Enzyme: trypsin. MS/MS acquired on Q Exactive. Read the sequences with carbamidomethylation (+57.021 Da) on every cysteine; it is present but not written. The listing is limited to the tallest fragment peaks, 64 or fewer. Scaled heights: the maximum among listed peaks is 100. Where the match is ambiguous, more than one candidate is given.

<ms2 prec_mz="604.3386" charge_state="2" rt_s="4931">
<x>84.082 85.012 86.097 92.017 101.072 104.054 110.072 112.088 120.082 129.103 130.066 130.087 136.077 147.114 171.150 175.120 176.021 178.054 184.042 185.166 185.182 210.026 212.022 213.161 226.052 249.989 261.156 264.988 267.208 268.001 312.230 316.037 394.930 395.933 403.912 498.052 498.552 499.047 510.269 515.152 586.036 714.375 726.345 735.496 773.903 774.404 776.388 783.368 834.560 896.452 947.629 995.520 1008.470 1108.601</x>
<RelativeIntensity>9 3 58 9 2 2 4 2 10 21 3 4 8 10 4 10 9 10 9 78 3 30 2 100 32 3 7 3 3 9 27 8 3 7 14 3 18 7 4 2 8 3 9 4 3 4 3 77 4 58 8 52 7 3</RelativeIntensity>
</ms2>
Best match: VLVIGSETFSR
Reliability: 0.99
Molecular formula: C54H90N14O17; Share of listed intensity explained: 61%; Cleavages seen: 7 of 10; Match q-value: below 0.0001
Fragment annotation:
175.12	y(1)
510.27	y(4)
726.35	y(6)
783.37	y(7)
896.45	y(8)
995.52	y(9)
1108.60	y(10)
213.16	b(2)
312.23	b(3)
185.17	a(2)
86.10	imm. L/I
112.09	imm. R-NH3
120.08	imm. F